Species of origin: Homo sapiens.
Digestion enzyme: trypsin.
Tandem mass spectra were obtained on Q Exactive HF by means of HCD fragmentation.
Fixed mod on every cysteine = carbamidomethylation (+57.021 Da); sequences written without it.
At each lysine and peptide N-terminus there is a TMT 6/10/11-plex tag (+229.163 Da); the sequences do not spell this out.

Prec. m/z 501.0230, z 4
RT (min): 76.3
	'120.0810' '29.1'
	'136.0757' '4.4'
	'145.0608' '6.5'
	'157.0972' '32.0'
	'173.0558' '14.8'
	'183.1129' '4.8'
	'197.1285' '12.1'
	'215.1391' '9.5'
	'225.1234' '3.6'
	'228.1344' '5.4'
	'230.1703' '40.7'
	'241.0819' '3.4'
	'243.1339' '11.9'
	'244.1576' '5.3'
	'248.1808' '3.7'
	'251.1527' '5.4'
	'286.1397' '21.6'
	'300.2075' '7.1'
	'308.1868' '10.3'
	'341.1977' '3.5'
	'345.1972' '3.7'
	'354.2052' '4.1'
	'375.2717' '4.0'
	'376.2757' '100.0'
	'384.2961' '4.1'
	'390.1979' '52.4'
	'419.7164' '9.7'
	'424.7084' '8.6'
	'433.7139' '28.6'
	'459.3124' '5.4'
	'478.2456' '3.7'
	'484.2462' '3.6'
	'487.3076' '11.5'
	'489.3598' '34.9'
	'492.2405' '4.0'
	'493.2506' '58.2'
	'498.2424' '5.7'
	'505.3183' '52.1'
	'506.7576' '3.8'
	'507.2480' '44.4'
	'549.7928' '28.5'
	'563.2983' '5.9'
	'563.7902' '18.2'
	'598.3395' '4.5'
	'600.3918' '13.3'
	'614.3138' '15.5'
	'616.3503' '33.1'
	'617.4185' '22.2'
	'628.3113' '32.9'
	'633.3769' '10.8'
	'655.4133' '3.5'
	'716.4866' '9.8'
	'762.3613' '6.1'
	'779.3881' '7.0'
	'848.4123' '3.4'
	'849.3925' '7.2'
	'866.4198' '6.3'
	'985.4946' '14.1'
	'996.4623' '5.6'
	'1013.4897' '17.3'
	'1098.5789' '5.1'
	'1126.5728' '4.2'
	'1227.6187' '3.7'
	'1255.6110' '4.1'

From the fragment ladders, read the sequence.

For the precursor at m/z 501.0230 in charge state 4+, the neutral mass is 2000.063 Da.

Series: y; read from: C-terminus; start: water plus a proton (19.018):
y1 376.2757: +357.2579 = K(+229.16)
y2 505.3183: +129.0426 = E
y3 633.3769: +128.0586 = Q
Remainder from the last y ion to MH+: 1367.69 = a gap that this step does not resolve

b-ion series, N-terminus onward, starting at 1.007 (a proton):
b1 345.1972: +344.1899 = D with the terminal +229.16
b(n) 779.3881: +434.1909 = a gap that this step does not resolve
b(n) 866.4198: +87.0317 = S
b(n) 1013.4897: +147.0699 = F
b(n) 1126.5728: +113.0831 = L/I
b(n) 1255.6110: +129.0382 = E

The complement of y 633.3769 lies 113.09 from b 1255.6110: L/I

Reading, N- to C-terminus: D(434.1909 Da)SFLELQEK (unresolved stretches are given as masses). Any L could be I.

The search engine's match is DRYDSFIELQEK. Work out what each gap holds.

The gap of 434.1909 is RYD, calculated 434.191.
The whole peptide comes to 2000.062 Da, against 2000.063 measured.

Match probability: 0.99
Identified fragments: 376.2757 = y1, 390.1979 = b4^2+, 505.3183 = y2, 507.2480 = b6^2+, 230.1703 = intact tag, 616.3503 = y3-NH3, 628.3113 = b8^2+, 120.0810 = imm. F, 433.7139 = b5^2+, 563.7902 = b7^2+, 1013.4897 = b6, 985.4946 = a6, 243.1339 = internal-IE, 487.3076 = y2-H2O, 633.3769 = y3, 308.1868 = y3-H2O^2+, 215.1391 = internal-IE-CO, 424.7084 = b5-H2O^2+, 849.3925 = b5-NH3, 779.3881 = b4, 866.4198 = b5, 762.3613 = b4-NH3, 498.2424 = b6-H2O^2+, 996.4623 = b6-NH3, 251.1527 = b2^2+, 244.1576 = y2-H2O^2+, 1098.5789 = a7, 136.0757 = imm. Y, 1126.5728 = b7, 1255.6110 = b8, 1227.6187 = a8, 345.1972 = b1, 225.1234 = internal-IE-H2O, 848.4123 = b5-H2O